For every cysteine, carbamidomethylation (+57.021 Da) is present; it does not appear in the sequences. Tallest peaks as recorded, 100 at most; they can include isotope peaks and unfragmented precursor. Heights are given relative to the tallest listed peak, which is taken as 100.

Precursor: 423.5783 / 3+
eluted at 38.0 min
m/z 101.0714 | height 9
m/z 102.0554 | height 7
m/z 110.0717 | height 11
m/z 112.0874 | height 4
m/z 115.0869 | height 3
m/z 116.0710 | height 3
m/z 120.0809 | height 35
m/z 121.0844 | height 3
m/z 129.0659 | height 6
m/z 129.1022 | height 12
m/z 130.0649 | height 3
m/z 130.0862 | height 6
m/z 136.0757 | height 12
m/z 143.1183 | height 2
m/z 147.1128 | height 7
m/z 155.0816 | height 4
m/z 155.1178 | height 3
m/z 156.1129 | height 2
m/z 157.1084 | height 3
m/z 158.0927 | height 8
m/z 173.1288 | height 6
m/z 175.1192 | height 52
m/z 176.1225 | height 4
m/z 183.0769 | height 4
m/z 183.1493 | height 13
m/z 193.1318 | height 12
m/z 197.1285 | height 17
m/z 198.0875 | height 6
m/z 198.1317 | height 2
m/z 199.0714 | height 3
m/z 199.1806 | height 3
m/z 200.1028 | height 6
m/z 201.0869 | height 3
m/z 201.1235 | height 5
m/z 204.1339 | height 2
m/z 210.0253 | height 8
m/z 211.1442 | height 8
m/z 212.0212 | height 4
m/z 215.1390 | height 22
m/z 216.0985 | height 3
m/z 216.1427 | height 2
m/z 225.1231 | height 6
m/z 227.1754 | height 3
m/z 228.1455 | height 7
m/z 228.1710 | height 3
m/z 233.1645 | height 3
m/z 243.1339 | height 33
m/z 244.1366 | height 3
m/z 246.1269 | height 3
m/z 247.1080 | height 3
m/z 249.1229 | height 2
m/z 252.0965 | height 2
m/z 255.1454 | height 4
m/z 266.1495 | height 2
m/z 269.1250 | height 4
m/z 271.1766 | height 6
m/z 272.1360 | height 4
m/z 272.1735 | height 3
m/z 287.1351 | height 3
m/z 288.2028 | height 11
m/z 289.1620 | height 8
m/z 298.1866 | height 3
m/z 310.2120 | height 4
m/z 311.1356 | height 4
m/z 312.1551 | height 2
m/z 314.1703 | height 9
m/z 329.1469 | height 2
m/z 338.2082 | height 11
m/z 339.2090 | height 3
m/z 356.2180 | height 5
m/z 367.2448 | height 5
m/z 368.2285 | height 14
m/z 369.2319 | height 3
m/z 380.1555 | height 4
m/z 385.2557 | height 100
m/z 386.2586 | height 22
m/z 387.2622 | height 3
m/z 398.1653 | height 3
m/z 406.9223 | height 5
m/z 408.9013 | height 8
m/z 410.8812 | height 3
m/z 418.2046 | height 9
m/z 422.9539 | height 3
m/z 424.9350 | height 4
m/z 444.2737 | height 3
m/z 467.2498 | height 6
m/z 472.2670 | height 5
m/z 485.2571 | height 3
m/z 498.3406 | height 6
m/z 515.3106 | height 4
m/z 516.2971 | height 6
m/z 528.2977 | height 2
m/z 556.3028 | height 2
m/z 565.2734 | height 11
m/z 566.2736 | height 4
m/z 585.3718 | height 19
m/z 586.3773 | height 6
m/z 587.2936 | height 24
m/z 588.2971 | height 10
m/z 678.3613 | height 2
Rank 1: ELLEAQSIPLR 0.99
Monoisotopic mass: 1267.7136 Da
Mass error: -0.4 ppm
Bond coverage: 9 of 10
Explained peaks:
101.07	imm(Q)
102.06	a_1
112.09	imm(R-17)
157.11	y_1-18
158.09	y_1-17
173.13	internal SI-28
175.12	y_1
176.12	y_1 isotope
183.08	internal EA-18
183.15	internal IP-28
193.13	y_3^2
198.09	internal QS-18
199.18	internal LL-28
200.10	internal AQ
201.09	internal EA
201.12	internal SI
211.14	internal IP
215.14	a_2
216.10	internal QS
216.14	a_2 isotope
225.12	b_2-18
227.18	internal LL
243.13	b_2
244.14	b_2 isotope
269.13	internal AQS-18
271.18	y_2-17
287.14	internal AQS
288.20	y_2
311.14	internal EAQ-18
314.17	internal LEA
329.15	internal EAQ
338.21	b_3-18
339.21	b_3-18 isotope
356.22	b_3
367.24	y_3-18
368.23	y_3-17
369.23	y_3-17 isotope
385.26	y_3
386.26	y_3 isotope
387.26	y_3 2nd isotope
467.25	b_4-18
485.26	b_4
498.34	y_4
556.30	b_5
585.37	y_5
586.38	y_5 isotope

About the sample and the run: Sample origin: Homo sapiens. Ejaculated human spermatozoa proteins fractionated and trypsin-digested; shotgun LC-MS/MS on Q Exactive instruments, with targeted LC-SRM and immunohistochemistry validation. The sample: material: ejaculated spermatozoa. Proteolytic enzyme: trypsin. The technique used to fragment the peptides was HCD.